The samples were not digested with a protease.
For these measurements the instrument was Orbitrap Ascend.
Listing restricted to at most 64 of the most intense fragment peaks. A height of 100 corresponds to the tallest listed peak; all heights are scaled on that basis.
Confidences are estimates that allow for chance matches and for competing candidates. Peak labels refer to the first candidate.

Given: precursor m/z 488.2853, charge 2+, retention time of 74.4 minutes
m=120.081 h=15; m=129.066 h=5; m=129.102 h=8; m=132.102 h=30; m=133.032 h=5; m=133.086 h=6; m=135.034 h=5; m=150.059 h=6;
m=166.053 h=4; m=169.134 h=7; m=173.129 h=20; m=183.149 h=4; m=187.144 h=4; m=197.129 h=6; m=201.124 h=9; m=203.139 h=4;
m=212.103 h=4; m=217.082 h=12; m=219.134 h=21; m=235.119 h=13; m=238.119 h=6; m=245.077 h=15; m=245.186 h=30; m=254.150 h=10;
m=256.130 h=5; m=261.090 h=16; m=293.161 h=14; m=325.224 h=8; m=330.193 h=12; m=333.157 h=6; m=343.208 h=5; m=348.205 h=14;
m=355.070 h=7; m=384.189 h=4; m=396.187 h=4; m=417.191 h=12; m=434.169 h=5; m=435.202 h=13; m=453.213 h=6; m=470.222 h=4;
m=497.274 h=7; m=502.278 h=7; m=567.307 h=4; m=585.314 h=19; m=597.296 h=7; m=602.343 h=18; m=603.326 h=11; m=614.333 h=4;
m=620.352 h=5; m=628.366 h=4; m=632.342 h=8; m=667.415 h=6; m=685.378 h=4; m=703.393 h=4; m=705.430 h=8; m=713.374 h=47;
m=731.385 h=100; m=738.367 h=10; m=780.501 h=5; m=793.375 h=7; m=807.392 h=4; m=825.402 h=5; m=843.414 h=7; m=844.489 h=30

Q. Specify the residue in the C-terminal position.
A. L/I (leucine or isoleucine).

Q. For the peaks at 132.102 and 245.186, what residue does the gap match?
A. The match is leucine or isoleucine (L/I): gap 113.084, residue mass 113.084.

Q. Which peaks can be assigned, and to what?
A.
* 132.102 = y1 +L
* 245.186 = y2 +L
* 628.366 = y6
* 235.119 = b2 +HP
* 348.205 = b3 +L
* 502.278 = b5 +PG
* 603.326 = b6 +T
* 731.385 = b7 +Q
* 330.193 = b3-H2O
* 585.314 = b6-H2O
* 293.161 = b6-H2O++
* 713.374 = b7-H2O
* 703.393 = a7
* 238.119 = internal-PGT-H2O
* 256.130 = internal-PGT
* 384.189 = internal-PGTQ
* 497.274 = internal-PGTQL

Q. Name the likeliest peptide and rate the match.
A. HPLPGTQLL
Confidence: confident, 99%
Could also be: none

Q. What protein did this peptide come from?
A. 2-methoxy-6-polyprenyl-1,4-benzoquinol methylase, mitochondrial (COQ5, Q5HYK3), residues 103 to 111.

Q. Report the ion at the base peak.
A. The ion b7 gives the peak at m/z 731.385; it corresponds to the first 7 residues (HPLPGTQ), charge 1+.